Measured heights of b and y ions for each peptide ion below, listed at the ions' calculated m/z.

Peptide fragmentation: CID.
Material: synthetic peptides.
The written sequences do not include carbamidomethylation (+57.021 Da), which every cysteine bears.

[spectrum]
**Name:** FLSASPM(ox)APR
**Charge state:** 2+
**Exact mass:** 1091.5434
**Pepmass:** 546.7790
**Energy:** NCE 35
m/z | Height | annotation
175.119 | 1 | y1
261.160 | 32 | b2
272.172 | 5 | y2
294.152 | 3 | y5²⁺
337.668 | 1 | y6²⁺
343.209 | 3 | y3
348.192 | 10 | b3
373.187 | 2 | y7²⁺
419.229 | 5 | b4
473.245 | 4 | y9²⁺
490.244 | 2 | y4
506.261 | 20 | b5
587.297 | 60 | y5
603.314 | 1 | b6
674.329 | 41 | y6
745.366 | 19 | y7
750.349 | 2 | b7
821.386 | 4 | b8
832.398 | 100 | y8
918.439 | 1 | b9
945.482 | 1 | y9

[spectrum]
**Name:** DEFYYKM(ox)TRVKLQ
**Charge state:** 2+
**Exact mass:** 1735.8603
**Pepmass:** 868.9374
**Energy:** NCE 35
m/z | Height | annotation
245.077 | 2 | b2
260.160 | 2 | y2
388.255 | 7 | y3
392.145 | 17 | b3
446.258 | 2 | y7²⁺
487.324 | 6 | y4
497.205 | 3 | b7²⁺
510.305 | 7 | y8²⁺
555.209 | 12 | b4
591.837 | 13 | y9²⁺
643.425 | 15 | y5
673.368 | 24 | y10²⁺
675.313 | 8 | b10²⁺
718.272 | 11 | b5
739.361 | 76 | b11²⁺
744.473 | 24 | y6
746.903 | 45 | y11²⁺
795.903 | 100 | b12²⁺
811.424 | 81 | y12²⁺
891.508 | 25 | y7
993.402 | 5 | b7
1019.603 | 24 | y8
1094.450 | 3 | b8
1182.666 | 20 | y9
1250.551 | 8 | b9
1345.730 | 5 | y10
1349.620 | 7 | b10
1477.714 | 7 | b11
1492.798 | 1 | y11
1590.798 | 2 | b12

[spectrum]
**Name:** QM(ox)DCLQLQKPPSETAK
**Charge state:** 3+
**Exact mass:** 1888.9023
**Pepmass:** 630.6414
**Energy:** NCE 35
m/z | Height | annotation
218.150 | 1 | y2
224.624 | 1 | y4²⁺
268.140 | 1 | y5²⁺
276.101 | 3 | b2
316.666 | 1 | y6²⁺
319.198 | 5 | y3
365.193 | 22 | y7²⁺
391.128 | 10 | b3
429.240 | 35 | y8²⁺
448.240 | 1 | y4
493.269 | 12 | y9²⁺
535.272 | 5 | y5
549.811 | 39 | y10²⁺
551.159 | 2 | b4
581.273 | 2 | b9²⁺
613.841 | 67 | y11²⁺
632.325 | 2 | y6
664.243 | 3 | b5
670.383 | 41 | y12²⁺
729.378 | 97 | y7
750.398 | 26 | y13²⁺
786.363 | 3 | b13²⁺
792.302 | 3 | b6
807.911 | 100 | y14²⁺
836.887 | 1 | b14²⁺
857.473 | 10 | y8
872.406 | 6 | b15²⁺
881.429 | 5 | y15²⁺
905.386 | 3 | b7
985.531 | 3 | y9
1033.444 | 8 | b8
1098.615 | 2 | y10
1161.539 | 1 | b9

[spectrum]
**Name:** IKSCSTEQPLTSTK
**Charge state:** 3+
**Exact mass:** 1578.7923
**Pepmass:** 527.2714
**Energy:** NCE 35
m/z | Height | annotation
147.113 | 1 | y1
165.113 | 1 | b3²⁺
168.100 | 1 | y3²⁺
218.624 | 1 | y4²⁺
242.186 | 7 | b2
245.128 | 1 | b4²⁺
248.160 | 1 | y2
275.166 | 1 | y5²⁺
288.644 | 1 | b5²⁺
323.692 | 35 | y6²⁺
329.218 | 1 | b3
335.193 | 4 | y3
339.168 | 2 | b6²⁺
387.721 | 7 | y7²⁺
403.689 | 18 | b7²⁺
436.240 | 11 | y4
452.243 | 3 | y8²⁺
467.719 | 71 | b8²⁺
489.249 | 3 | b4
502.767 | 3 | y9²⁺
516.245 | 14 | b9²⁺
546.283 | 2 | y10²⁺
549.324 | 5 | y5
572.787 | 4 | b10²⁺
576.281 | 3 | b5
623.311 | 2 | b11²⁺
646.377 | 100 | y6
669.814 | 14 | y12²⁺
677.329 | 5 | b6
717.351 | 2 | b13²⁺
733.861 | 3 | y13²⁺
774.436 | 14 | y7
806.371 | 24 | b7
903.478 | 3 | y8
934.430 | 17 | b8
1004.526 | 1 | y9
1031.483 | 1 | b9
1091.558 | 1 | y10
1144.567 | 1 | b10

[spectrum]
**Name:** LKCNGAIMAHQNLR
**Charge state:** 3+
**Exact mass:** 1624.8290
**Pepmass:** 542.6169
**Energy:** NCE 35
m/z | Height | annotation
175.119 | 1 | y1
242.186 | 6 | b2
287.144 | 1 | b5²⁺
288.203 | 1 | y2
334.185 | 4 | y5²⁺
369.704 | 3 | y6²⁺
379.205 | 1 | b7²⁺
402.217 | 5 | b3
402.246 | 5 | y3
435.224 | 5 | y7²⁺
480.244 | 1 | b9²⁺
491.766 | 3 | y8²⁺
516.260 | 3 | b4
527.285 | 4 | y9²⁺
530.305 | 10 | y4
555.795 | 3 | y10²⁺
573.281 | 1 | b5
612.802 | 11 | b11²⁺
612.817 | 11 | y11²⁺
644.318 | 6 | b6
667.363 | 8 | y5
692.832 | 100 | y12²⁺
726.366 | 4 | b13²⁺
738.401 | 5 | y6
756.880 | 2 | y13²⁺
757.403 | 5 | b7
869.441 | 3 | y7
888.443 | 1 | b8
959.480 | 1 | b9
982.525 | 1 | y8
1053.562 | 1 | y9
1096.539 | 1 | b10
1110.584 | 1 | y10
1224.598 | 1 | b11
1224.627 | 1 | y11

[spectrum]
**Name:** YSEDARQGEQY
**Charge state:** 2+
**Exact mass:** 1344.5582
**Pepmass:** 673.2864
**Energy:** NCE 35
m/z | Height | annotation
251.103 | 4 | b2
310.140 | 8 | y2
380.145 | 3 | b3
426.204 | 2 | y7²⁺
439.182 | 1 | y3
454.199 | 1 | b8²⁺
483.717 | 1 | y8²⁺
495.172 | 10 | b4
496.204 | 4 | y4
518.720 | 7 | b9²⁺
548.239 | 9 | y9²⁺
566.209 | 6 | b5
582.749 | 100 | b10²⁺
591.755 | 9 | y10²⁺
624.262 | 10 | y5
722.310 | 19 | b6
780.363 | 17 | y6
850.369 | 14 | b7
851.401 | 22 | y7
907.390 | 7 | b8
966.428 | 14 | y8
1036.433 | 34 | b9
1095.470 | 8 | y9
1164.492 | 4 | b10
1182.502 | 2 | y10

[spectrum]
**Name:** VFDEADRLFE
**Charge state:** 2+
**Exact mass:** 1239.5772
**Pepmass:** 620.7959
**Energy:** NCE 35
m/z | Height | annotation
247.144 | 14 | b2
295.129 | 42 | y2
340.174 | 1 | y5²⁺
362.171 | 10 | b3
408.213 | 8 | y3
417.193 | 2 | b7²⁺
440.214 | 1 | y7²⁺
473.735 | 17 | b8²⁺
491.214 | 13 | b4
497.727 | 11 | y8²⁺
547.269 | 98 | b9²⁺
562.251 | 9 | b5
564.314 | 10 | y4
571.262 | 8 | y9²⁺
677.278 | 7 | b6
679.341 | 22 | y5
750.378 | 17 | y6
833.379 | 19 | b7
879.421 | 16 | y7
946.463 | 100 | b8
994.448 | 61 | y8
1093.531 | 73 | b9
1141.516 | 2 | y9

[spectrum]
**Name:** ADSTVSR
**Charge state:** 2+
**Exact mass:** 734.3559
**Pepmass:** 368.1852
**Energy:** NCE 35
m/z | Height | annotation
175.119 | 13 | y1
187.071 | 53 | b2
262.151 | 36 | y2
274.103 | 17 | b3
275.153 | 13 | y5²⁺
332.667 | 3 | y6²⁺
361.219 | 83 | y3
375.151 | 6 | b4
462.267 | 21 | y4
474.219 | 19 | b5
549.299 | 100 | y5
561.251 | 3 | b6
664.326 | 4 | y6

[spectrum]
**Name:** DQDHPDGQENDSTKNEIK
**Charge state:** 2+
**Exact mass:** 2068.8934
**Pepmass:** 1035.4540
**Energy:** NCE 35
m/z | Height | annotation
496.179 | 29 | b4
503.282 | 23 | y4
524.767 | 2 | y9²⁺
593.231 | 2 | b5
708.258 | 75 | b6
720.269 | 2 | b13²⁺
732.425 | 2 | y6
765.280 | 6 | b7
784.316 | 7 | b14²⁺
787.868 | 28 | y14²⁺
819.457 | 63 | y7
856.398 | 73 | y15²⁺
893.338 | 19 | b8
905.859 | 13 | b16²⁺
913.911 | 3 | y16²⁺
934.484 | 3 | y8
962.401 | 33 | b17²⁺
977.940 | 8 | y17²⁺
1022.381 | 22 | b9
1048.527 | 17 | y9
1136.424 | 9 | b10
1177.570 | 7 | y10
1251.451 | 49 | b11
1305.628 | 3 | y11
1338.483 | 7 | b12
1362.650 | 100 | y12
1439.531 | 8 | b13
1477.677 | 19 | y13
1567.625 | 18 | b14
1574.729 | 64 | y14

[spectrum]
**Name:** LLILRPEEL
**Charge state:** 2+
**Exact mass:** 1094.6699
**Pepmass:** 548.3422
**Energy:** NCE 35
m/z | Height | annotation
227.175 | 48 | b2
261.145 | 1 | y2
322.174 | 1 | y5²⁺
340.259 | 27 | b3
378.716 | 1 | y6²⁺
390.187 | 1 | y3
418.274 | 1 | b7²⁺
435.258 | 30 | y7²⁺
453.344 | 12 | b4
482.795 | 50 | b8²⁺
487.240 | 44 | y4
491.800 | 9 | y8²⁺
609.445 | 48 | b5
643.341 | 38 | y5
706.497 | 1 | b6
756.425 | 54 | y6
835.540 | 6 | b7
869.509 | 100 | y7
964.583 | 11 | b8
982.593 | 3 | y8

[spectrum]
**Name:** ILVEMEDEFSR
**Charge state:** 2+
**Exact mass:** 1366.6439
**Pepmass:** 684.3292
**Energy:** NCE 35
m/z | Height | annotation
227.175 | 25 | b2
262.151 | 10 | y2
326.244 | 15 | b3
327.148 | 3 | y5²⁺
409.219 | 17 | y3
455.286 | 16 | b4
457.190 | 4 | y7²⁺
521.711 | 2 | y8²⁺
538.262 | 14 | y4
571.245 | 56 | y9²⁺
586.327 | 17 | b5
627.787 | 8 | y10²⁺
653.289 | 41 | y5
715.370 | 11 | b6
782.332 | 53 | y6
830.396 | 8 | b7
913.372 | 73 | y7
959.439 | 9 | b8
1042.415 | 85 | y8
1106.507 | 10 | b9
1141.483 | 100 | y9
1193.539 | 7 | b10
1254.567 | 5 | y10

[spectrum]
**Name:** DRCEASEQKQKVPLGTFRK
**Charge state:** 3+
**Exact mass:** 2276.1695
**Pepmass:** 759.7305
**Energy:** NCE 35
m/z | Height | annotation
225.645 | 1 | y3²⁺
272.135 | 1 | b2
276.169 | 1 | y4²⁺
281.108 | 1 | b4²⁺
303.214 | 1 | y2
360.142 | 1 | b6²⁺
361.221 | 1 | y6²⁺
409.748 | 1 | y7²⁺
424.664 | 1 | b7²⁺
432.166 | 1 | b3
450.282 | 1 | y3
459.282 | 1 | y8²⁺
523.329 | 2 | y9²⁺
551.330 | 2 | y4
552.741 | 1 | b9²⁺
561.209 | 6 | b4
587.359 | 3 | y10²⁺
608.352 | 11 | y5
616.770 | 11 | b10²⁺
632.246 | 5 | b5
651.406 | 6 | y11²⁺
680.817 | 20 | b11²⁺
715.436 | 12 | y12²⁺
719.278 | 7 | b6
721.436 | 100 | y6
730.352 | 48 | b12²⁺
778.878 | 1 | b13²⁺
818.488 | 76 | y7
823.473 | 1 | y14²⁺
835.420 | 2 | b14²⁺
848.320 | 12 | b7
858.991 | 3 | y15²⁺
863.931 | 1 | b15²⁺
914.455 | 2 | b16²⁺
917.557 | 17 | y8
976.379 | 11 | b8
987.989 | 1 | b17²⁺
1003.528 | 3 | y17²⁺
1045.652 | 10 | y9
1066.039 | 1 | b18²⁺
1081.579 | 1 | y18²⁺
1104.474 | 11 | b9
1173.710 | 5 | y10
1232.532 | 2 | b10
1301.805 | 1 | y11
1360.627 | 1 | b11
1429.864 | 1 | y12
1459.696 | 1 | b12

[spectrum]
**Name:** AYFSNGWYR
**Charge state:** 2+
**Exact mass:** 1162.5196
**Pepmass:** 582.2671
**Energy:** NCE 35
m/z | Height | annotation
175.119 | 8 | y1
235.108 | 30 | b2
338.182 | 35 | y2
348.167 | 7 | y5²⁺
382.176 | 23 | b3
465.217 | 90 | y7²⁺
469.208 | 17 | b4
524.262 | 17 | y3
640.273 | 5 | b6
695.326 | 50 | y5
782.358 | 70 | y6
826.352 | 11 | b7
929.426 | 100 | y7
989.415 | 11 | b8
1092.490 | 1 | y8